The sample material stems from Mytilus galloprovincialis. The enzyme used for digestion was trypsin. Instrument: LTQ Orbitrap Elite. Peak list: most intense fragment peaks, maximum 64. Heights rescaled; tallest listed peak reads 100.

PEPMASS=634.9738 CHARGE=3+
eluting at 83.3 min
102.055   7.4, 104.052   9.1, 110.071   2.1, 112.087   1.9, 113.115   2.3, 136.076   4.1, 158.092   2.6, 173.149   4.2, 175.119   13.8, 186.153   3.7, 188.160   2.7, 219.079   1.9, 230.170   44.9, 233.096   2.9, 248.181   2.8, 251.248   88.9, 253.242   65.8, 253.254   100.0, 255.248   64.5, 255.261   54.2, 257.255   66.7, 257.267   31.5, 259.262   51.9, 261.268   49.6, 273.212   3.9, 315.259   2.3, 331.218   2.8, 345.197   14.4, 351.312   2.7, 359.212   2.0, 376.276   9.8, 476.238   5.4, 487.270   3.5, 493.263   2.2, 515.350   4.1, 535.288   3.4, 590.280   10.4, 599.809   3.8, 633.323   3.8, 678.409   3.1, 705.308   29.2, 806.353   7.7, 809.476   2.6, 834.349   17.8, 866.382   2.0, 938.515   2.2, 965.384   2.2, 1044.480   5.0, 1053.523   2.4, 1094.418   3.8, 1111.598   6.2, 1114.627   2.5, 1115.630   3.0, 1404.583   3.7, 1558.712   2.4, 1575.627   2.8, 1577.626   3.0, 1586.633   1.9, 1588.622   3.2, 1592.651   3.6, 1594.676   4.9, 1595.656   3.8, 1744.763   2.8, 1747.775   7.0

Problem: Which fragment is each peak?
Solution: 175.119 y(1); 809.476 y(4); 938.515 y(5); 535.288 y(6)^2; 599.809 y(7)^2; 1558.712 y(10); 345.197 b(1); 476.238 b(2); 590.280 b(3); 705.308 b(4); 834.349 b(5); 965.384 b(6); 1094.418 b(7); 158.092 y(1)-17; 515.350 y(2)-17; 678.409 y(3)-17; 806.353 a(5); 102.055 Imm-E; 104.052 Imm-M; 112.087 Imm-R-17; 136.076 Imm-Y; 230.170 whole tag

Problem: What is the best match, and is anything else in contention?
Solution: [+229.1629]-DMNDEMENYK[+229.1629]R
Reliability: very strong
Other candidates: -